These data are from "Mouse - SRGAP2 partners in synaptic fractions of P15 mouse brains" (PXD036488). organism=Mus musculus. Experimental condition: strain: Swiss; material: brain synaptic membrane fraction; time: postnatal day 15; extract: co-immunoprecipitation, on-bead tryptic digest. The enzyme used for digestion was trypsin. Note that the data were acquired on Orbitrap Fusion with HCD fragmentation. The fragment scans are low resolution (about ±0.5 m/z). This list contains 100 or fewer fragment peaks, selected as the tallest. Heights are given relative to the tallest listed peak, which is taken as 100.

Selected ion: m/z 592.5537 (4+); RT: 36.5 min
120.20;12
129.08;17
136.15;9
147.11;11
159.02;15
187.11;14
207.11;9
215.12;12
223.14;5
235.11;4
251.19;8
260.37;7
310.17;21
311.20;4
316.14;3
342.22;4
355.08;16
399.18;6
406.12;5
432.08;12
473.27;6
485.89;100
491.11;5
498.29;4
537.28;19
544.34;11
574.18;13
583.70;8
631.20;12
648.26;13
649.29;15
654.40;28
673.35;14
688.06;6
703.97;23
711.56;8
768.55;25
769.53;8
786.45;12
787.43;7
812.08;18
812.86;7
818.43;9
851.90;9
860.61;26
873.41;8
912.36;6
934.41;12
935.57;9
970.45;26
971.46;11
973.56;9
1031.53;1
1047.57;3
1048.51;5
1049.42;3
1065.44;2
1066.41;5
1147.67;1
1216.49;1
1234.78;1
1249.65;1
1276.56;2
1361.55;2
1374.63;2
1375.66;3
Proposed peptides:
* KNYNQPSEVTDRYDLGQVIK - confident, 99%
Modified residues: none
Calculated monoisotopic mass: 2366.1866 Da
Mass error: -0.4 ppm
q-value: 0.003
Protein's organism: Mus musculus
Order not fixed by the main ion series: K1-Y3, N4-Q5, T10-D11, R12-L15, G16-V18
Fragment annotation: y1-18 at 129.08 | imm(Y) at 136.15 | y1 at 147.11 | a2 at 215.12 | y2 at 260.37 | y3-17 at 342.22 | b3 at 406.12 | y5 at 544.34 | y15^3 at 574.18 | b5-17 at 631.20 | b5 at 648.26 | y11^2 at 654.40 | y12^2 at 703.97 | y13^2 at 768.55 | y14^2 at 812.08 | y15^2 at 860.61 | b15^2 at 912.36 | b11 at 1276.56